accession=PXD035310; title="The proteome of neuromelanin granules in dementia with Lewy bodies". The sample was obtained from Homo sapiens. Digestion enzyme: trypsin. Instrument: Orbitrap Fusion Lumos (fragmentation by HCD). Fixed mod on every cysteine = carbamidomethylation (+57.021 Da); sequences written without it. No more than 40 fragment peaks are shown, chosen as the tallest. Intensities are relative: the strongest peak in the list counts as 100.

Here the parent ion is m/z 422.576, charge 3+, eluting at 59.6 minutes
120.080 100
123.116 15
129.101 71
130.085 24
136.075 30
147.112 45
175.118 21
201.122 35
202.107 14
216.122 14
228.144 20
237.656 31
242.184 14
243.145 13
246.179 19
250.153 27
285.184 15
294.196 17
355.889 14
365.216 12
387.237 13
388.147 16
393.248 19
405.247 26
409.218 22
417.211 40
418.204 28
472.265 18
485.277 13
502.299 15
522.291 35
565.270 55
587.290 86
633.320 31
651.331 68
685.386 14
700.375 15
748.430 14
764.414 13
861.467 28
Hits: {"LKYPLEEFVK": 0.99}
PTMs: none
Matched intensity: 51%
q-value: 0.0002
Ion assignments:
120.080 100 Imm-F
123.116 15 ?
129.101 71 y1-H2O
130.085 24 y1-NH3
136.075 30 Imm-Y
147.112 45 y1
175.118 21 ?
201.122 35 ?
202.107 14 ?
216.122 14 ?
228.144 20 ?
237.656 31 ?
242.184 14 b2
243.145 13 ?
246.179 19 y2
250.153 27 ?
285.184 15 ?
294.196 17 ?
355.889 14 ?
365.216 12 ?
387.237 13 b3-H2O
388.147 16 ?
393.248 19 y3
405.247 26 b3
409.218 22 ?
417.211 40 ?
418.204 28 ?
472.265 18 ?
485.277 13 b4-NH3
502.299 15 b4
522.291 35 y4
565.270 55 ?
587.290 86 ?
633.320 31 y5-H2O
651.331 68 y5
685.386 14 ?
700.375 15 ?
748.430 14 ?
764.414 13 y6
861.467 28 y7
Probable second peptide in the scan: RAPFDLFENR (3+), giving y1 175.118, b2 228.144, y3 418.204, b4 472.265, y4 565.270, b5 587.290, b6 700.375